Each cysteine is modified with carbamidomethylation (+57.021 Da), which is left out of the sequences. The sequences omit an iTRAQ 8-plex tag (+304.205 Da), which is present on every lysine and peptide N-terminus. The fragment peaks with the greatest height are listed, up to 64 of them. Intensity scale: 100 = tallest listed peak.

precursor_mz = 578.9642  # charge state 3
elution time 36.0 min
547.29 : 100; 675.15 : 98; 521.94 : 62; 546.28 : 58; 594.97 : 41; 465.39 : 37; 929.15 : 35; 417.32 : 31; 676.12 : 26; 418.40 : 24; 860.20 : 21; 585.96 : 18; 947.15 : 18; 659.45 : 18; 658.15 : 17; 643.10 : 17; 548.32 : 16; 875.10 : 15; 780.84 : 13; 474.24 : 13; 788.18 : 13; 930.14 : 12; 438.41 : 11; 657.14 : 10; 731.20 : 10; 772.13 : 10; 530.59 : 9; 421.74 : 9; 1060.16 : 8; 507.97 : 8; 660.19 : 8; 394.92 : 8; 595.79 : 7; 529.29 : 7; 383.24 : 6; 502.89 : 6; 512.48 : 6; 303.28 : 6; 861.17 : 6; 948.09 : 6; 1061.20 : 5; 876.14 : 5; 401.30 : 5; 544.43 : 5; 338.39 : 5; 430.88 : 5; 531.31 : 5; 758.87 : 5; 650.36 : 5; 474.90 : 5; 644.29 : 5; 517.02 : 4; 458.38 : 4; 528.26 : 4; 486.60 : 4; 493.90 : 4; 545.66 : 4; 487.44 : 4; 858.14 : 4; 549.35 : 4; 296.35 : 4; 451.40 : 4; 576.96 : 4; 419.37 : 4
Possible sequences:
- LEPSESLEENQR [high, 99%]
Mods: only the fixed ones
Molecular formula: C65[13C]7H119N20[15N]O28
Mass error: -1.8 ppm
Share of listed intensity explained: 68%
Residues the ladder does not order: L1-E2, P3-S4, N10-Q11
Labelled peaks: 417.32: y3; 675.15: y5; 788.18: y6; 875.10: y7; 438.41: y7++; 547.29: b2; 731.20: b4; 860.20: b5; 947.15: b6; 474.24: b6++; 530.59: b7++; 660.19: b9++; 780.84: b11++; 657.14: y5-H2O; 658.15: y5-NH3; 465.39: b6-H2O++; 521.94: b7-H2O++; 546.28: y9++ or y4; 594.97: y10++ or b8++; 548.32: b2 isotope; 676.12: y5 isotope; 861.17: b5 isotope; 876.14: y7 isotope; 948.09: b6 isotope

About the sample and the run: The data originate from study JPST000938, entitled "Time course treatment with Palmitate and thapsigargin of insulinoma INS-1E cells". Sample from Rattus rattus. The sample: material: INS-1E insulinoma cells; strain: INS-1E. Digestion: trypsin. Instrument: LTQ Orbitrap Velos, CID. The fragment scans are low resolution (about ±0.5 m/z).